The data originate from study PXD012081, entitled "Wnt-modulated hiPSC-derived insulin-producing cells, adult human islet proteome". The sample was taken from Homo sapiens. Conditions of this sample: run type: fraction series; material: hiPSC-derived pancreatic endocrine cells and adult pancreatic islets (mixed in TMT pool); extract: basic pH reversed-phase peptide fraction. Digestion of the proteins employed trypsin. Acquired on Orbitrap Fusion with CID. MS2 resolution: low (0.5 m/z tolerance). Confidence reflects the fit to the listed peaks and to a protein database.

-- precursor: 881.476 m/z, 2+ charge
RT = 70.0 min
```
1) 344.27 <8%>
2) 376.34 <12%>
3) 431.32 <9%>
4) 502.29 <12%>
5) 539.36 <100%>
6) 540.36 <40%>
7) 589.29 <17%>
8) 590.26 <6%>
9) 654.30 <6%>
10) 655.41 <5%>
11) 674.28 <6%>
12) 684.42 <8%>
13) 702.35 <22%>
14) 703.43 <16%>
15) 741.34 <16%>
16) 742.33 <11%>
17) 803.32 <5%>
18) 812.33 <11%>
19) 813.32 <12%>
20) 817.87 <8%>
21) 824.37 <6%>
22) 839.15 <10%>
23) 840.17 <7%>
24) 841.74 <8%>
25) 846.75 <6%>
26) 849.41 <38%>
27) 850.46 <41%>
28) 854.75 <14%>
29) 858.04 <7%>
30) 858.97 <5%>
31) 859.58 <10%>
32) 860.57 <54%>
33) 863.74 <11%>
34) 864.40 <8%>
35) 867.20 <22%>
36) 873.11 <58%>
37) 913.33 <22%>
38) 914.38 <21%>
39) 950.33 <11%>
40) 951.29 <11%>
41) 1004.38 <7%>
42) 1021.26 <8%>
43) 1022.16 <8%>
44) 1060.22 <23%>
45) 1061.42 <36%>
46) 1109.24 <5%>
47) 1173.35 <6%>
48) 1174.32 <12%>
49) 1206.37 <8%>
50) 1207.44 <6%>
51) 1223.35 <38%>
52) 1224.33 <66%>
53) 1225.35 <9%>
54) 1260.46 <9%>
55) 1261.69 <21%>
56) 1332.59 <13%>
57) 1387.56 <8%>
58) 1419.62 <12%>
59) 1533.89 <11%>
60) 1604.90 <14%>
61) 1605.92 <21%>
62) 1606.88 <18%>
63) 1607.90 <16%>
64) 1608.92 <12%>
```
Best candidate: [+229.1629]-NSASLFTASDYK[+229.1629] (99%)
Molecular formula: C73[13C]8H126N16[15N]2O25; Bond coverage: 11 of 11; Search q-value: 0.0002; From protein: Mortality factor 4-like protein 2 (MORF4L2, Q15014); Protein's organism: Homo sapiens; Measured neutral mass: 1760.937 Da; Order not shown by the fragments: none
Identified fragments:
```
1) 344.27 <8%> [b1]
2) 376.34 <12%> [y1]
3) 431.32 <9%> [b2]
4) 502.29 <12%> [b3]
5) 539.36 <100%> [y2]
6) 540.36 <40%> [y2 M+1]
7) 589.29 <17%> [b4]
8) 590.26 <6%> [b4 M+1]
9) 654.30 <6%> [y3]
10) 655.41 <5%> [?]
11) 674.28 <6%> [a5]
12) 684.42 <8%> [b5-H2O]
13) 702.35 <22%> [b5]
14) 703.43 <16%> [?]
15) 741.34 <16%> [y4]
16) 742.33 <11%> [?]
17) 803.32 <5%> [?]
18) 812.33 <11%> [y5]
19) 813.32 <12%> [?]
20) 817.87 <8%> [?]
21) 824.37 <6%> [?]
22) 839.15 <10%> [?]
23) 840.17 <7%> [?]
24) 841.74 <8%> [?]
25) 846.75 <6%> [?]
26) 849.41 <38%> [b6]
27) 850.46 <41%> [?]
28) 854.75 <14%> [?]
29) 858.04 <7%> [?]
30) 858.97 <5%> [?]
31) 859.58 <10%> [?]
32) 860.57 <54%> [?]
33) 863.74 <11%> [?]
34) 864.40 <8%> [?]
35) 867.20 <22%> [?]
36) 873.11 <58%> [?]
37) 913.33 <22%> [y6]
38) 914.38 <21%> [?]
39) 950.33 <11%> [b7]
40) 951.29 <11%> [?]
41) 1004.38 <7%> [b8-NH3]
42) 1021.26 <8%> [?]
43) 1022.16 <8%> [?]
44) 1060.22 <23%> [?]
45) 1061.42 <36%> [?]
46) 1109.24 <5%> [?]
47) 1173.35 <6%> [?]
48) 1174.32 <12%> [?]
49) 1206.37 <8%> [?]
50) 1207.44 <6%> [?]
51) 1223.35 <38%> [?]
52) 1224.33 <66%> [?]
53) 1225.35 <9%> [?]
54) 1260.46 <9%> [?]
55) 1261.69 <21%> [?]
56) 1332.59 <13%> [?]
57) 1387.56 <8%> [?]
58) 1419.62 <12%> [?]
59) 1533.89 <11%> [?]
60) 1604.90 <14%> [?]
61) 1605.92 <21%> [?]
62) 1606.88 <18%> [?]
63) 1607.90 <16%> [?]
64) 1608.92 <12%> [?]
```